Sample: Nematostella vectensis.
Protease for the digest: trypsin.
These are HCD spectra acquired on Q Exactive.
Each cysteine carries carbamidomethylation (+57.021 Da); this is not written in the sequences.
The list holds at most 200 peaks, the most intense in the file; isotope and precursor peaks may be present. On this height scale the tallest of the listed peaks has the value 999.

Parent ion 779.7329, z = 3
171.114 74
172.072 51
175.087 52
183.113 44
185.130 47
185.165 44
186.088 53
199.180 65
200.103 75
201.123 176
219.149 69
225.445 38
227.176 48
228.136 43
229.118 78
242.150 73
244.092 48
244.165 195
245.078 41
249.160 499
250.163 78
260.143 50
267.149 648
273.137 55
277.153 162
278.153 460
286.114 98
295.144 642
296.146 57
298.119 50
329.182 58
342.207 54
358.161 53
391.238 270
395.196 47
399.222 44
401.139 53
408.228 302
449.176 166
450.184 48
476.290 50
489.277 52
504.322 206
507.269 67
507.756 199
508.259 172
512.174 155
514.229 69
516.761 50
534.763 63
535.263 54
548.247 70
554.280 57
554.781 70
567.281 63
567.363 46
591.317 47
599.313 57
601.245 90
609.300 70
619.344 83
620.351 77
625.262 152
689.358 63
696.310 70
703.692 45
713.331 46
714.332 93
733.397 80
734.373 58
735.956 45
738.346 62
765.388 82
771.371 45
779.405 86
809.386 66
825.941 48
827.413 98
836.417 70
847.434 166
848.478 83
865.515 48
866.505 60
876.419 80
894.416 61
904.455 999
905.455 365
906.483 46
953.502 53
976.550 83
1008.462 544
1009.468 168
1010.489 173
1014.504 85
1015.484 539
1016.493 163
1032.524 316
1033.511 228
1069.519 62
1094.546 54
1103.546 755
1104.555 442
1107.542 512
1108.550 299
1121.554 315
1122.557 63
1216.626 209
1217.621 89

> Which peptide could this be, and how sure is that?
1) FFILDEADGLLAQGNNDLIMK (confident, 99%)

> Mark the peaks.
278.153: y2
391.238: y3
504.322: y4
619.344: y5
733.397: y6
847.434: y7
904.455: y8
516.761: y9 2+
1103.546: y10
1216.626: y11
295.144: b2
408.228: b3
765.388: b6
836.417: b7
1008.462: b9
1121.554: b10
260.143: y2-H2O
1014.504: y9-H2O
1015.484: y9-NH3
507.756: y9-H2O 2+
267.149: a2
171.114: int GL
172.072: int GN
185.130: int LA
186.088: int QG
199.180: int IL-CO
200.103: int AQ
201.123: int LD-CO
227.176: int IL
229.118: int LD
244.092: int ADG
245.078: int DE
286.114: int GNN
358.161: int LDE
399.222: int DGLL
401.139: int GNND
296.146: b2 M+1
508.259: y9-H2O 2+ M+1
905.455: y8 M+1
1009.468: b9 M+1
1016.493: y9-NH3 M+1
1104.555: y10 M+1
1122.557: b10 M+1
1217.621: y11 M+1

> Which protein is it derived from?
ATP-dependent RNA helicase (NEMVEDRAFT_v1g199320, A7RMK9), residues 380 to 400.